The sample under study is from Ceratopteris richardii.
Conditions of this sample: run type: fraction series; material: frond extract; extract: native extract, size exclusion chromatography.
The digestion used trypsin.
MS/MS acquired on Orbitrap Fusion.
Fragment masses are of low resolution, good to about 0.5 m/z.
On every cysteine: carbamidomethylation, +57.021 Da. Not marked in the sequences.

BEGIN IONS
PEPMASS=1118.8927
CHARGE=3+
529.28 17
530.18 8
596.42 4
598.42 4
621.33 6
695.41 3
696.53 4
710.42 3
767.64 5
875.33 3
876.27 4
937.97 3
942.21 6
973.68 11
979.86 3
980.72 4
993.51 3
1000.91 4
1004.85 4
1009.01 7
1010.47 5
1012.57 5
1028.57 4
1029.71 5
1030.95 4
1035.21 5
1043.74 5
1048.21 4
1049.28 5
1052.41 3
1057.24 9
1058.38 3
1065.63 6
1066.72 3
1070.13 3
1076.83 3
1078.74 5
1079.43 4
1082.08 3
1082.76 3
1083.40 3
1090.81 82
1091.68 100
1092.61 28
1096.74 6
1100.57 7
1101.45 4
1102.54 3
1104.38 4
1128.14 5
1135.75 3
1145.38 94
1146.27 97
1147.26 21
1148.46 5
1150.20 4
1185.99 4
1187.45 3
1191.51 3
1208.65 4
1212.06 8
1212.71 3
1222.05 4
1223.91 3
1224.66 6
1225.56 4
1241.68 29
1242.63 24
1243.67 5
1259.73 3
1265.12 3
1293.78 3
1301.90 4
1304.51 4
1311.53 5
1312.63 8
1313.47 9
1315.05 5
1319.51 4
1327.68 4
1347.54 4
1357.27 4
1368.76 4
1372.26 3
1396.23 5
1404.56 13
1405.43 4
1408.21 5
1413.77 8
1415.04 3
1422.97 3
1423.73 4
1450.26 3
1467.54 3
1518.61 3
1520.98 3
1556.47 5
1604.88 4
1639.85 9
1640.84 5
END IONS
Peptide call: LGLATTPLPNAGDDPFSSESAAPGNPFSIPGSLR at M+1, 30%; or LGLATTPLPN(+0.98)AGDDPFSSESAAPGNPFSIPGSLR, 25%; or other, 45%
Neutral mass: 3353.656 Da (M+1 peak)
Peaks accounted for (first sequence): y12 (1241.68) | y12 isotope (1242.63) | y5 (529.28) | y9 (973.68) | b22 2+ (1057.24) | a17 (1639.85) | b27 2+ (1313.47) | y13 (1312.63) | y5 isotope (530.18)